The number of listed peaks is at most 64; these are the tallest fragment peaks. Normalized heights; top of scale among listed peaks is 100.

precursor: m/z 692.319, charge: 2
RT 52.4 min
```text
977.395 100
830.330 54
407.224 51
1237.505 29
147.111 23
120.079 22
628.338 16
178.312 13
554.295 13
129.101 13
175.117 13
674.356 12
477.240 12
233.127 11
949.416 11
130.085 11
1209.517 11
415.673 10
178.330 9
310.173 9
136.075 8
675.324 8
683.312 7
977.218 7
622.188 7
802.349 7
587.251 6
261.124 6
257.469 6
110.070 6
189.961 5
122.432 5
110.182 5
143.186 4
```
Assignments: y1 at 147.111, y2 at 310.173, y3 at 407.224, y4 at 554.295, y7²⁺ at 477.240, b5 at 587.251, b7 at 830.330, b7²⁺ at 415.673, b8 at 977.395, b10 at 1237.505, y1-H2O at 129.101, y1-NH3 at 130.085, a10 at 1209.517, prec-H2O²⁺ at 683.312, immonium F at 120.079, immonium Y at 136.075
Assignment: (-17.03)-QGFDRNEFPYK [99%]
Chemical formula: C64H86N16O19
Matched intensity: 72%
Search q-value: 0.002
Observed mass: 1382.623 Da
Order not fixed by the main ion series: Q1-D4, N6-E7

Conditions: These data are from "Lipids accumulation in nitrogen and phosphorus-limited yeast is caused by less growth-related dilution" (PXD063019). Species in the dataset: Yarrowia lipolytica and Rhodotorula toruloides. The sample: strain: IFO0880; material: cells; method: label-free data-dependent acquisition, Orbitrap Fusion Lumos. Digest: trypsin. Precursors were fragmented using HCD.